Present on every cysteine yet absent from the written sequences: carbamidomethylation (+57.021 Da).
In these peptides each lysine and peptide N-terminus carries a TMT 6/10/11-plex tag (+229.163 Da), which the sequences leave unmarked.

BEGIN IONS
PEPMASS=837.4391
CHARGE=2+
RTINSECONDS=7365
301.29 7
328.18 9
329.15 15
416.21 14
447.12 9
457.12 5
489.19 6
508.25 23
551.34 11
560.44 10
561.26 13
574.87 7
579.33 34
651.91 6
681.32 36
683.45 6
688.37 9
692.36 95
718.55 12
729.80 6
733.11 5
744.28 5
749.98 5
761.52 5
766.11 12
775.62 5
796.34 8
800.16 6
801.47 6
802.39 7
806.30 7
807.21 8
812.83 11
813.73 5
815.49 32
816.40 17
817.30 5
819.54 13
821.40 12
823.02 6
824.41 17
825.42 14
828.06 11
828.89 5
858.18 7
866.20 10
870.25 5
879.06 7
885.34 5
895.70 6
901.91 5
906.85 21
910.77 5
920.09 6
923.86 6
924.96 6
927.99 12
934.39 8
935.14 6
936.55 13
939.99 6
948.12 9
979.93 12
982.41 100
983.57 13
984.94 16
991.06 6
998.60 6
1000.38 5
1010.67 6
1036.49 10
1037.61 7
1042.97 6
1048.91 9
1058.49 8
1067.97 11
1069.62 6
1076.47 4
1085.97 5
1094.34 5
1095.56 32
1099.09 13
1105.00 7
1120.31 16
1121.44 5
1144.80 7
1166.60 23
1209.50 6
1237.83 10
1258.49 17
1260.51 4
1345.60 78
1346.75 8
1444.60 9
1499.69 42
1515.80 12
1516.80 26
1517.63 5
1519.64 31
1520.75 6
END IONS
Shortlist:
- VSYLPFTEAFDR (confidence 99%)
Modified residues: only the fixed ones
Molecular formula: C76[13C]4H117N16[15N]O22
Monoisotopic mass: 1672.8664 Da
Precursor mass error: -1.6 ppm
Matched intensity: 42%
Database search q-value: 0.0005
Protein match: Selenoprotein N (SELENON, Q9NZV5)
Taxon: Homo sapiens
Neutral mass: 1672.864 Da
Explained peaks: {"y8": 982.41, "b4": 692.36, "y11": 1345.60, "b11": 1499.69, "b3": 579.33, "y9": 1095.56, "b8": 1166.60, "y4": 508.25, "y10": 1258.49, "b1": 329.15, "b2": 416.21, "y8 isotope": 983.57, "b3-H2O": 561.26, "b6": 936.55, "a3": 551.34, "y11 isotope": 1346.75, "a1": 301.29, "a5": 761.52, "y7": 885.34}

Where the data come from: The sample material stems from Homo sapiens. The sample: fraction: 18. Proteolysis: trypsin. Mass spectrometer Orbitrap Fusion Lumos, fragmentation CID. Low-resolution MS/MS; allow 0.5 m/z on fragment masses.